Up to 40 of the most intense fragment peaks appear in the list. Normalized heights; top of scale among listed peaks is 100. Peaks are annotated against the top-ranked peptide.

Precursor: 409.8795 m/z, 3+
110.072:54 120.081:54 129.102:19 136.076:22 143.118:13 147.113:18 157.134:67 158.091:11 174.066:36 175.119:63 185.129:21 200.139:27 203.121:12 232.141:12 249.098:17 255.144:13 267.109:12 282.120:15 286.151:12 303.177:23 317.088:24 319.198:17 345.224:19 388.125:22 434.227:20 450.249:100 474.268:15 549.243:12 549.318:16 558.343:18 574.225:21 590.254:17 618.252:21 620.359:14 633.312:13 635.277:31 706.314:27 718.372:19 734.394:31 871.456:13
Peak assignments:
y1 +R	175.119
y2 +Q	303.177
y3 +F	450.249
y4 +V	549.318
y5 +A	620.359
y6 +N	734.394
y7 +H	871.456
y1-17	158.091
y2-17	286.151
a2	200.139
internal EH-18	249.098
internal EH	267.109
H immonium	110.072
F immonium	120.081
Assignment: NLEHNAVFQR
Conf.: 0.99
Mods: none | Error: +0.9 ppm | Share of listed intensity explained: 45% | Backbone bonds with an ion: 7 of 9 | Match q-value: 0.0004 | Residues the ladder does not order: N1-E3

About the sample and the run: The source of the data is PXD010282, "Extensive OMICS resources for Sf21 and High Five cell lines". Species in the dataset: Spodoptera frugiperda and Trichoplusia ni. Sample conditions: strain: Sf21; material: cells; extract: tryptic peptides, high pH reversed-phase prefractionated; method: MaxQuant Andromeda peak list, HCD FTMS. Protease used: trypsin. These are deconvoluted peaks, so an ion of higher charge, the precursor included, can appear at its 1+ m/z.